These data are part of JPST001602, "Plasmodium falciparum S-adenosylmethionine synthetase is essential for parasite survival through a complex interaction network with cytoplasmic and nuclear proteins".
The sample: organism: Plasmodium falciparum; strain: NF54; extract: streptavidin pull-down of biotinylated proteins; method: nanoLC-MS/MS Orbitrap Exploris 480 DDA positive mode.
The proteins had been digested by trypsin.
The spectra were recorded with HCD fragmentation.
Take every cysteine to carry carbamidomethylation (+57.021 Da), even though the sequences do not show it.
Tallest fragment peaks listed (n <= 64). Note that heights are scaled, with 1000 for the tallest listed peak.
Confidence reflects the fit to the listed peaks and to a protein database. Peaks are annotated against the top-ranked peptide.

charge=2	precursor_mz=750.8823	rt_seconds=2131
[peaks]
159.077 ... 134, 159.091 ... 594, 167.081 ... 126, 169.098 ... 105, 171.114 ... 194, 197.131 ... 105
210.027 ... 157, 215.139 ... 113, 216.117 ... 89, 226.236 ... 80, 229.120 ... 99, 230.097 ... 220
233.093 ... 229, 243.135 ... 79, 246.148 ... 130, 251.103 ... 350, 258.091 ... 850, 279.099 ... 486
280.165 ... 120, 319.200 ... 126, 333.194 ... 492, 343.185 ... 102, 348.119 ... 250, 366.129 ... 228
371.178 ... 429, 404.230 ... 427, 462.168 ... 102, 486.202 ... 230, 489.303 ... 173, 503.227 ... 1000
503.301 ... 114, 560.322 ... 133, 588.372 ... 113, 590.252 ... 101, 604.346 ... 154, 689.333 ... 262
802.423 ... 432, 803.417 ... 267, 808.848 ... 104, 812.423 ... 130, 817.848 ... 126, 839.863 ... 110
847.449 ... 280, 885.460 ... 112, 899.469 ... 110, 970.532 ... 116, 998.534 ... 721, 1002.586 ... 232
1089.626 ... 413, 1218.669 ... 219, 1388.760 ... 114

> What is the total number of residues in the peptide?
The peptide has 13 residues.

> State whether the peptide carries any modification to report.
No.

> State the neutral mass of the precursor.
1499.750 Da, from (m/z − 1.00728) × 2.

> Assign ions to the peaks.
y(2)-NH3: 229.120
y(2): 246.148
internal PCL: 371.178
internal SDQM: 462.168
y(4)-NH3: 486.202
y(4): 503.227
b(5): 590.252
b(6): 689.333
b(7): 802.423
y(7): 812.423
b(8): 899.469
b(9): 998.534

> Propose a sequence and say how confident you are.
KSDQMVLPVPCLN, 0.99